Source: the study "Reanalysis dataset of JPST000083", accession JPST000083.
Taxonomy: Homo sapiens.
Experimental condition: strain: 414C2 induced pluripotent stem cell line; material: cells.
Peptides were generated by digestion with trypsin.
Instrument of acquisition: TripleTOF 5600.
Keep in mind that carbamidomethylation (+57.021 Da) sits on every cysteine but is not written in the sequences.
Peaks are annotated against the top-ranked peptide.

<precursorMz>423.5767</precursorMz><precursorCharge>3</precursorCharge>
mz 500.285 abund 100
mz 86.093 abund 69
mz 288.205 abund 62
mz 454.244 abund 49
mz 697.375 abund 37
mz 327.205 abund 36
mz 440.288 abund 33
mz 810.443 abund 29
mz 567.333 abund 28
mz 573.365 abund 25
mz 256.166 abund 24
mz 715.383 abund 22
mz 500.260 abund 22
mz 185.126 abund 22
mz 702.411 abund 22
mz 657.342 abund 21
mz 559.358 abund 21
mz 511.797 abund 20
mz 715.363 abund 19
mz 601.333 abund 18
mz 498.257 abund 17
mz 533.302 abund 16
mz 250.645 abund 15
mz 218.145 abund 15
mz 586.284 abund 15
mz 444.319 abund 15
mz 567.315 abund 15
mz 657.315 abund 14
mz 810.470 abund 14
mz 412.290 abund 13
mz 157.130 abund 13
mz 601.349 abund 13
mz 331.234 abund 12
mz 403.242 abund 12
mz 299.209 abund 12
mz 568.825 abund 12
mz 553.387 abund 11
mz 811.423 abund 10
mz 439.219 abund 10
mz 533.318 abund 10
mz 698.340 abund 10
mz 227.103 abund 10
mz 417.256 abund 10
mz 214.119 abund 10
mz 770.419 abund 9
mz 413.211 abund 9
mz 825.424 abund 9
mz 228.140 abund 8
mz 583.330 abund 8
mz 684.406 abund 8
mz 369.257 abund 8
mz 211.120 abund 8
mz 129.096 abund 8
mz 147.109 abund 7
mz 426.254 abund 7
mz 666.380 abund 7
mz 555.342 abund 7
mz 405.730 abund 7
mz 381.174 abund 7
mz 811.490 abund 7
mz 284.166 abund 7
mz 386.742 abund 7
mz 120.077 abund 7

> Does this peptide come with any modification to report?
No modifications to list.

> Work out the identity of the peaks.
211.120 is b2-NH3; 284.166 is b5 2+; 331.234 is y3; 413.211 is b7 2+; 444.319 is y4; 454.244 is b4; 555.342 is y5-H2O; 567.333 is b5; 573.365 is y5; 684.406 is y6-H2O; 702.411 is y6; 825.424 is b7

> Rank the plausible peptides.
* ARPELEELLAK, probability 98%

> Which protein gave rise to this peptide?
Large ribosomal subunit protein mL48 (MRPL48, Q96GC5), residues 200 to 210.